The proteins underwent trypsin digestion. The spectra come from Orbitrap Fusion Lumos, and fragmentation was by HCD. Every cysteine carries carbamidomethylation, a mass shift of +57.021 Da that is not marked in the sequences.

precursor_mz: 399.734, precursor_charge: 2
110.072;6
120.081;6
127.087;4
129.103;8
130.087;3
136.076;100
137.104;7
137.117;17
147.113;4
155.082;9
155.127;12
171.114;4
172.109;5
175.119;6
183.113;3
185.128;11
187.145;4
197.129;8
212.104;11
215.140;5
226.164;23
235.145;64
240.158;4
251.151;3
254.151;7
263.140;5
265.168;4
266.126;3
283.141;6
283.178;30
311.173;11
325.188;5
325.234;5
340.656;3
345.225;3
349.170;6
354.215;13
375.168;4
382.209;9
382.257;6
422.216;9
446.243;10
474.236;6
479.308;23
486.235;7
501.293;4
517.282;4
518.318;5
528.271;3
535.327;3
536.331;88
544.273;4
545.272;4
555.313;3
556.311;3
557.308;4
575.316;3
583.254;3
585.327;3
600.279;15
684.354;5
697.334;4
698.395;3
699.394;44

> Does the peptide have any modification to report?
Yes, it has a heavy SILAC label on K8.

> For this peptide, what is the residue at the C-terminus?
Lysine, K.

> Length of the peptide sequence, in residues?
Residue count: 8.

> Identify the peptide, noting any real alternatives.
VYGPGVAK(+8.01)
Confidence in the match: 99%

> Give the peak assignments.
internal GP-CO 127.087
imm Y 136.076
y1-H2O 137.117
internal GP 155.082
y1 155.127
internal VA 171.114
internal GPG 212.104
y2 226.164
a2 235.145
y5 2+ 240.158
internal PGV 254.151
b2 263.140
internal GPGV 311.173
internal PGVA 325.188
y3 325.234
internal YGPG 375.168
y4 382.257
a5 446.243
b5 474.236
y5 479.308
y6 536.331
y7 699.394

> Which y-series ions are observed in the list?
y1, y2, y3, y4, y5, y6 and y7.